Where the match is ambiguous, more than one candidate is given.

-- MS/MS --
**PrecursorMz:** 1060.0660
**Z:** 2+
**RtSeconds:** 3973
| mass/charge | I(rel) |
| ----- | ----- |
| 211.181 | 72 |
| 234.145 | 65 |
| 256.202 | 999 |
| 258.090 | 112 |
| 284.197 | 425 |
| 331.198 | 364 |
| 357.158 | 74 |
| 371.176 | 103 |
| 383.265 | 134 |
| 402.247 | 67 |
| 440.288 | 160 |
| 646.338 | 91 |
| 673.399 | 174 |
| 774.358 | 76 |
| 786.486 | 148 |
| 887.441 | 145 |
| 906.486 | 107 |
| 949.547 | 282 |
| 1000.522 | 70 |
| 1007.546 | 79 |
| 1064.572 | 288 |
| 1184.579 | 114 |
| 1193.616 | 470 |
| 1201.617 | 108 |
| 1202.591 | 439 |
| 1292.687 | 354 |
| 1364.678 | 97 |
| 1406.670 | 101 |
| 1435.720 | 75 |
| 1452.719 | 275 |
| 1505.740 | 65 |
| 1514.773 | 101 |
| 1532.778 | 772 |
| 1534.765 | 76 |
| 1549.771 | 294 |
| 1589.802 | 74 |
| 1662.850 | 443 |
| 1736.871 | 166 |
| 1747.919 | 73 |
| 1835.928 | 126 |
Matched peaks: [(256.202, "a2"), (1532.778, "y14"), (284.197, "b2"), (331.198, "y3"), (1736.871, "y16"), (440.288, "b4"), (383.265, "b3"), (1835.928, "y17"), (1184.579, "y11-NH3"), (1201.617, "y11"), (906.486, "y8"), (1514.773, "y14-H2O"), (1364.678, "y12"), (646.338, "y6"), (1007.546, "y9"), (1435.720, "y13"), (234.145, "y2")]
Leading candidate: (cam)-LIVGFPAYGHTFILSDPSK - medium, 75% / another sequence or form - very low, 25%
Observed mass: 2118.117 Da

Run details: The sample was sourced from Mus musculus. Recorded for this sample: strain: C57BL/6; material: knee joint cartilage; health: osteoarthritis (anterior cruciate ligament transection). Protease for the digest: trypsin. Acquisition instrument: Q Exactive HF.